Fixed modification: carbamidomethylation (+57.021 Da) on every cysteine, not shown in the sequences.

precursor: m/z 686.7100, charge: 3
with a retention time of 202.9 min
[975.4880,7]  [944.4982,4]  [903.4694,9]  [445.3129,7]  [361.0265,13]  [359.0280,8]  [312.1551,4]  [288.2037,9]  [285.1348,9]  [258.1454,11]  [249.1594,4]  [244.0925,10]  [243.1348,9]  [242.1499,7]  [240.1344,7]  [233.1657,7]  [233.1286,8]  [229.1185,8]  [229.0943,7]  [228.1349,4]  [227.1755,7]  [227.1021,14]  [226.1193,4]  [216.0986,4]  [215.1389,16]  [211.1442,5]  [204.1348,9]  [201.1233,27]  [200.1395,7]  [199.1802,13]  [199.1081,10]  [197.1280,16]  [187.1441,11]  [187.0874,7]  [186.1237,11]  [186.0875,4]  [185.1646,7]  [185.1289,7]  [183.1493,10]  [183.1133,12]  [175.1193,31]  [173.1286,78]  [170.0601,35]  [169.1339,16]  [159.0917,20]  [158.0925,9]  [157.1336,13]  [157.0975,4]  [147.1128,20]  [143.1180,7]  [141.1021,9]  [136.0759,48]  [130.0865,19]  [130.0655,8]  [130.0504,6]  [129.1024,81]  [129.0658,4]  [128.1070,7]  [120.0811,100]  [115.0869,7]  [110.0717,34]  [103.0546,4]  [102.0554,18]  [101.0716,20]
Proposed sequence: TVGVN(deam)NPVFLLDEVDKLGK
Conf.: low, 50%
Could also be: TVGVNN(deam)PVFLLDEVDKLGK - very low, 35%
From protein: Lon protease homolog 2, peroxisomal (LONP2, Q86WA8)
Fragment assignments for the first candidate: imm(E) = 102.0554; imm(F) = 120.0811; y1-18 = 129.1024; y1-17 = 130.0865; y1 = 147.1128; a2 = 173.1286; b2-18 = 183.1133; y2-18 = 186.1237; b2 = 201.1233; y2 = 204.1348; b3-18 = 240.1344; b3 = 258.1454; y4 = 445.3129; y8 = 903.4694

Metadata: Organism: Homo sapiens. Cells stimulated with interleukin 1-beta, fractionated into cytoplasmic fraction; proteins digested for bottom-up data-dependent LC-MS/MS on a Q Exactive Orbitrap; MaxQuant label-free quantification. Conditions of this sample: strain: HUVEC (primary human umbilical vein endothelial cells); material: endothelial cells; treatment: interleukin 1-beta; extract: cytoplasmic fraction; method: Q Exactive, data-dependent acquisition, label-free. Proteins were cut into peptides with trypsin. Spectra were acquired by HCD fragmentation.